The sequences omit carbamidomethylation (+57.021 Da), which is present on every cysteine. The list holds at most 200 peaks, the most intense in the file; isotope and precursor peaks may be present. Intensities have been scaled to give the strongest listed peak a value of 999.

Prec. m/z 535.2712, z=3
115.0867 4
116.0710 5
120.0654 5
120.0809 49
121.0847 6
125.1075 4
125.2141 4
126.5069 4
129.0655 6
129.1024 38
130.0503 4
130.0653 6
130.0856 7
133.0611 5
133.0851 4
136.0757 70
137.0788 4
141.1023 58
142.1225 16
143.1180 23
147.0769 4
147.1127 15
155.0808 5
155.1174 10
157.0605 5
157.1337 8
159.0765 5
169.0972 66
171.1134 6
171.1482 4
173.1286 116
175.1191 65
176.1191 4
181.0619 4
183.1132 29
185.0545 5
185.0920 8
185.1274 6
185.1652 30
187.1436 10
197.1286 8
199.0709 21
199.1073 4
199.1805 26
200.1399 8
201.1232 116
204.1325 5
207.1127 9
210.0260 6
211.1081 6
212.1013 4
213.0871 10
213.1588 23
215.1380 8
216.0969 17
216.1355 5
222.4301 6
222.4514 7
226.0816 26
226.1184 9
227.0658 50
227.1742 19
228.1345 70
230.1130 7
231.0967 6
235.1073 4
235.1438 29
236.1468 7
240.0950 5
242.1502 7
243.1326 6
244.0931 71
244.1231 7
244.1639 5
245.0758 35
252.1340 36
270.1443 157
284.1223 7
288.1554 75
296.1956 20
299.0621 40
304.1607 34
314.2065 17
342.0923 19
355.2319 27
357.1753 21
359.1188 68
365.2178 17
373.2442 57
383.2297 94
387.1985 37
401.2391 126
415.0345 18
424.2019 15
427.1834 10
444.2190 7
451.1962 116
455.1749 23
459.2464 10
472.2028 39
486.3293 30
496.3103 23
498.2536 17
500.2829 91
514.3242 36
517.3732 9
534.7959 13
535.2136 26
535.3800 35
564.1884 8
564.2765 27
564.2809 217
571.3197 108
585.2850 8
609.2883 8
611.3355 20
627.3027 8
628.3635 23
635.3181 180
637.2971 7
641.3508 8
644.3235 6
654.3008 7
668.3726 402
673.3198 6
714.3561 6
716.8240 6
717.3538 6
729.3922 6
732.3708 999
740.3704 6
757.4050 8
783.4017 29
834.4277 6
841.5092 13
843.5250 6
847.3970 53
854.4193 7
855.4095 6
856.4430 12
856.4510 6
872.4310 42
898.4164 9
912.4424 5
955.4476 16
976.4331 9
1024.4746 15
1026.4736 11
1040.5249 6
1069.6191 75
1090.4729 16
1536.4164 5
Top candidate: LSSLLNEDPAIM(+15.99)ER
Certainty: 99%
Elemental formula: C67H114N18O25S
Monoisotopic mass: 1602.7923 Da
Intensity explained: 77%
Cleavages seen: 12 of 13
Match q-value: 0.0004
Precursor neutral mass: 1602.792 Da
Residues whose order the peaks leave open: L1-S2
Fragment ions: internal-PA-CO (141.10), internal-AI-CO (157.13), internal-PA (169.10), a2 (173.13), y1 (175.12), b2-H2O (183.11), internal-DP-CO (185.09), internal-AI (185.13), internal-LL-CO (199.18), internal-LN-CO (200.14), b2 (201.12), internal-DP (213.09), internal-NE-CO (216.10), internal-NE-H2O (226.08), internal-ED-H2O (227.07), internal-LL (227.17), internal-LN (228.13), internal-NE (244.09), internal-ED (245.08), b3-H2O (270.14), internal-DPA (284.12), b3 (288.16), internal-SLL-H2O (296.20), y2 (304.16), internal-SLL (314.21), internal-LNE (357.18), internal-NED (359.12), a4 (373.24), b4-H2O (383.23), y3-CH4SO (387.20), b4 (401.24), y7^2 (424.20), y3 (451.20), internal-LNED (472.20), a5 (486.33), b5-H2O (496.31), y4-CH4SO (500.28), b5 (514.32), y4 (564.28), y5-CH4SO (571.32), b6-NH3 (611.34), b6 (628.36), y5 (635.32), y6-CH4SO (668.37), y6-H2O (714.36), y6 (732.37), b7 (757.41), y7-CH4SO (783.40), y7 (847.40), b8-H2O (854.42), b8-NH3 (855.41), b8 (872.43), y8-CH4SO (912.44), y8 (976.43), b10 (1040.52), y9 (1090.47)

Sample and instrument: The origin of the sample is Arabidopsis thaliana. Experimental condition: strain: Col-0; material: root; treatment: biotin 150 µM, 1 h; extract: streptavidin pull-down of biotinylated proteins. The peptides come from proteins digested with trypsin. Instrument = Q Exactive HF. Multiply charged fragments may be listed at their singly charged m/z, since the data were charge-deconvoluted.